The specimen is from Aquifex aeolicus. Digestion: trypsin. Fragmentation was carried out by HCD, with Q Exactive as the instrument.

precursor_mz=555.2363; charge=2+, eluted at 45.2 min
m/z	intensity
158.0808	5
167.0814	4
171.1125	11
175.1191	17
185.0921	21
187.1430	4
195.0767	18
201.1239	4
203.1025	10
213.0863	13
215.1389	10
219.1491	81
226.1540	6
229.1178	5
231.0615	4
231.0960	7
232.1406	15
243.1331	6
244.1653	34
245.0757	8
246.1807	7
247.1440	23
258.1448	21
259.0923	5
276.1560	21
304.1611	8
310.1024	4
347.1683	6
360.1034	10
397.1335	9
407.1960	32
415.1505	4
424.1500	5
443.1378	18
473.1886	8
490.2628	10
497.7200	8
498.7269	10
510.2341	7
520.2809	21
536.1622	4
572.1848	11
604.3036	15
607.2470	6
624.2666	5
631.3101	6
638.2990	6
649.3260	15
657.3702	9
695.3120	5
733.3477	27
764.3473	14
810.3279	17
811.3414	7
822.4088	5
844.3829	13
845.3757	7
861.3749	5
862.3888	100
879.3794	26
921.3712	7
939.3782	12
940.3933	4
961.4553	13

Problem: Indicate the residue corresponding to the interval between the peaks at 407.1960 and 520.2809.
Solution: The gap comes to 113.0849. The residue that fits is leucine or isoleucine (L/I), residue mass 113.0841.

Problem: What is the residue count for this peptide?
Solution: It contains 9 residues.

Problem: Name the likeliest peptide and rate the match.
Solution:
* ETDDELMEK, probability 99%

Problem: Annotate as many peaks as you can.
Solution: y(3) (407.1960) | y(7) (879.3794) | y(2) (276.1560) | y(4) (520.2809) | y(2)-H2O (258.1448) | b(4)-H2O (443.1378) | y(5) (649.3260) | y(6) (764.3473) | b(2)-H2O (213.0863) | b(5)-H2O (572.1848) | a(2) (203.1025) | internal DDE (360.1034) | internal DDEL (473.1886) | b(2) (231.0960) | y(5)-H2O (631.3101) | y(7)-H2O (861.3749)